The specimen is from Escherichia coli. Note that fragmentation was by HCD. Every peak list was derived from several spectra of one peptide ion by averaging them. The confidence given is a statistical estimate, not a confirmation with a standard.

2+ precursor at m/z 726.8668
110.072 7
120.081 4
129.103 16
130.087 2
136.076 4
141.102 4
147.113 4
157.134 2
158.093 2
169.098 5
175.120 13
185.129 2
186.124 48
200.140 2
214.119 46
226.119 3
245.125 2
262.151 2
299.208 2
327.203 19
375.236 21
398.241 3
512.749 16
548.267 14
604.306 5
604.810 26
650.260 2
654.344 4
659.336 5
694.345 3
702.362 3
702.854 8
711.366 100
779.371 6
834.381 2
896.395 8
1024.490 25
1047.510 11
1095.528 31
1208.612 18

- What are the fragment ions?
  * 175.120 = y1
* 262.151 = y2
* 375.236 = y3
* 604.306 = y6
* 214.119 = b2
* 327.203 = b3
* 398.241 = b4
* 158.093 = y1-NH3
* 245.125 = y2-NH3
* 186.124 = a2
* 299.208 = a3
* 136.076 = immonium Y

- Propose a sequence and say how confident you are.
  {"NVLAKC[Carbamidomethyl]YGGDISR": "99%"}

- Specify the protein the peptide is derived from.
  Elongation factor 4 (lepA, P60785), residues 548 to 560.

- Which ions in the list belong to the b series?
  b2, b3 and b4.

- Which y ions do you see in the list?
  y1, y2, y3 and y6.

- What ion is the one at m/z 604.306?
  The identity of the m/z 604.306 peak is y6: the last 6 residues (GGDISR), charge 1+.